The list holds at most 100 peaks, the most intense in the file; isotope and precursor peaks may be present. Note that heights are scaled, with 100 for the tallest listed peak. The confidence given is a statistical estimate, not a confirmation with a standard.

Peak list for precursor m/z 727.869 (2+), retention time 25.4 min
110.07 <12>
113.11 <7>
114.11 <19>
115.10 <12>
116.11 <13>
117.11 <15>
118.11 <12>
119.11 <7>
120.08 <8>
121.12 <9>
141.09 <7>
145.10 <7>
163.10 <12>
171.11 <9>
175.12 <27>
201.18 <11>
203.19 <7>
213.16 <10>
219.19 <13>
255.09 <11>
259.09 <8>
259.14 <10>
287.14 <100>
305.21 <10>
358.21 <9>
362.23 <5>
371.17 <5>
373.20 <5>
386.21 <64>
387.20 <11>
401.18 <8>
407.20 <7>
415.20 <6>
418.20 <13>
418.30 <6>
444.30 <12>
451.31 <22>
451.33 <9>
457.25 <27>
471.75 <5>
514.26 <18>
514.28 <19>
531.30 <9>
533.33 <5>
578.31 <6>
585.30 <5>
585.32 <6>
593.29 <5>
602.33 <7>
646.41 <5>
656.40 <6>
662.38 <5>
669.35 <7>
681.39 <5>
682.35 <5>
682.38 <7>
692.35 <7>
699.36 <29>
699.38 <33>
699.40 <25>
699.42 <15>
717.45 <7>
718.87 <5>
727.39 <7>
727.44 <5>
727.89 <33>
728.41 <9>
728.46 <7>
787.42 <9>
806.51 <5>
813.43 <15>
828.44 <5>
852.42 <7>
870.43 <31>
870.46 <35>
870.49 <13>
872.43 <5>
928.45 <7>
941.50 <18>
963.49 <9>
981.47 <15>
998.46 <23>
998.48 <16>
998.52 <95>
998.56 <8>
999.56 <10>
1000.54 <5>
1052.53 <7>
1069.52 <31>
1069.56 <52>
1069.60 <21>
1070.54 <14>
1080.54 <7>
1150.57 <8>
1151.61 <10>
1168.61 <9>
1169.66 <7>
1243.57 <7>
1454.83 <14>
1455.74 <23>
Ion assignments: 175.12 (y1 +R), 418.20 (y3 +NE), 602.33 (y5 +AI), 699.38 (y6 +P), 813.43 (y7 +N), 870.43 (y8 +G), 998.48 (y10 +GA), 1069.52 (y11 +A), 1168.61 (y12 +V), 287.14 (b2 +[Acetyl]-MI), 386.21 (b3 +V), 457.25 (b4 +A), 514.26 (b5 +G), 585.30 (b6 +A), 1151.61 (b12), 401.18 (y3-NH3), 682.35 (y6-NH3), 852.42 (y8-H2O), 981.47 (y10-NH3), 1052.53 (y11-NH3), 259.14 (a2), 358.21 (a3), 718.87 (precursor-H2O(2+)), 113.11 (reporter), 114.11 (reporter), 115.10 (reporter), 116.11 (reporter), 117.11 (reporter), 118.11 (reporter), 119.11 (reporter), 121.12 (reporter)
Hits: {"[Acetyl]-MIVAGAGNPAINER": 0.99}
Mods: acetylation on the N-terminus
Chemical formula: C61H103N19O20S
Theoretical neutral mass: 1453.7347 Da
Share of listed intensity explained: 40%
Cleavages seen: 11 of 13
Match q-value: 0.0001
Protein: Fe2OG dioxygenase domain-containing protein (Ahy_B05g074047, A0A444YXS1)
Protein's organism: Arachis hypogaea
Precursor neutral mass: 1453.723 Da
Residues the ladder does not order: M1-I2, A10-I11

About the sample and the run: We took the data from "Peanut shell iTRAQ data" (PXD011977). The specimen is from Arachis hypogaea. Sample conditions: run type: fraction series; material: shell; extract: high-pH reversed-phase peptide fraction; itraq channels: mixed treatment conditions. Protein digestion was performed with trypsin. Measurements were performed with TripleTOF 5600 as the instrument.